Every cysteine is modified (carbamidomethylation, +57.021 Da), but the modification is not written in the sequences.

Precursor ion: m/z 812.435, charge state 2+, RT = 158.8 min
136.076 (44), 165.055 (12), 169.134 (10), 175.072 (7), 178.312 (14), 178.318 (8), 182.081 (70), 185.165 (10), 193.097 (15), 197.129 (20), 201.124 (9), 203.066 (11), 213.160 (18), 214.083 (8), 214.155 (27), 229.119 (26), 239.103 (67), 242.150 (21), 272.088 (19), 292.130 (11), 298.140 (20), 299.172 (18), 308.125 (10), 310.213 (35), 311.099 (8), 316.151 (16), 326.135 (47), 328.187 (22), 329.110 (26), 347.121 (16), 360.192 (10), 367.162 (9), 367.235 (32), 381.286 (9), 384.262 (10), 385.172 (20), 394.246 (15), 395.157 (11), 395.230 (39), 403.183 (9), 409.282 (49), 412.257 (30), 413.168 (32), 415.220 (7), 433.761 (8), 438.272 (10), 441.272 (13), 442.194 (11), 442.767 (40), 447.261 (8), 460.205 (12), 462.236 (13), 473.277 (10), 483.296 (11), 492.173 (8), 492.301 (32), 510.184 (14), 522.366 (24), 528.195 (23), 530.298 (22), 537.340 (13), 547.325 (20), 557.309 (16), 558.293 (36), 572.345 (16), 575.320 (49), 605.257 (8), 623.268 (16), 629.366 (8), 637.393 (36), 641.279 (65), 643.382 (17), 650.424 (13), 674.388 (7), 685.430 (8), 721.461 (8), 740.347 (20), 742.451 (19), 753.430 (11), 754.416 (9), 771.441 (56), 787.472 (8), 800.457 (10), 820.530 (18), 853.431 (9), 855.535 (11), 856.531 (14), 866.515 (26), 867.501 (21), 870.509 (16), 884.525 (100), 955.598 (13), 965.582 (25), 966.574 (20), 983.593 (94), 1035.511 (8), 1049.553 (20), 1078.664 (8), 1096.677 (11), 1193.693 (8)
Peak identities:
mz,ion
182.081,y(1) +Y
239.103,y(2) +G
326.135,y(3) +S
413.168,y(4) +S
528.195,y(5) +D
641.279,y(6) +I
740.347,y(7) +V
853.431,y(8) +L
1049.553,y(10) +PV
242.150,b(2) +QI
299.172,b(3) +G
412.257,b(4) +L
575.320,b(5) +Y
771.441,b(7) +PV
884.525,b(8) +L
983.593,b(9) +V
1096.677,b(10) +I
308.125,y(3)-H2O
395.157,y(4)-H2O
510.184,y(5)-H2O
623.268,y(6)-H2O
394.246,b(4)-H2O
395.230,b(4)-NH3
557.309,b(5)-H2O
558.293,b(5)-NH3
753.430,b(7)-H2O
754.416,b(7)-NH3
866.515,b(8)-H2O
867.501,b(8)-NH3
965.582,b(9)-H2O
966.574,b(9)-NH3
1078.664,b(10)-H2O
1193.693,b(11)-H2O
214.155,a(2)
384.262,a(4)
547.325,a(5)
856.531,a(8)
955.598,a(9)
169.134,int PV-CO
175.072,int SS
185.165,int VL-CO
197.129,int PV
201.124,int ID-CO
203.066,int DS
213.160,int VL
229.119,int ID
298.140,int IDS-H2O
310.213,int PVL
316.151,int IDS
328.187,int VID
347.121,int DSSG
360.192,int YPV
403.183,int IDSS
409.282,int PVLV
415.220,int VIDS
441.272,int LVID
447.261,int IGLY
473.277,int LYPV
522.366,int PVLVI
637.393,int PVLVID
136.076,imm(Y)
Rank 1: QIGLYPVLVIDSSGY
Estimated confidence: very strong, 99%
Monoisotopic mass: 1622.8556 Da | Explained intensity: 74% | Bonds covered: 12 of 14 | From protein: Polymeric immunoglobulin receptor (PIGR, P01833)

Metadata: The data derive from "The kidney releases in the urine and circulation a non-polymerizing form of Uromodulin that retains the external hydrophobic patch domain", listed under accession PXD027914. The biological source of the sample is Homo sapiens. Conditions of this sample: method: Orbitrap Fusion Lumos, chymotrypsin digest, EThcD. The protease here was chymotrypsin. The spectra were recorded with HCD fragmentation.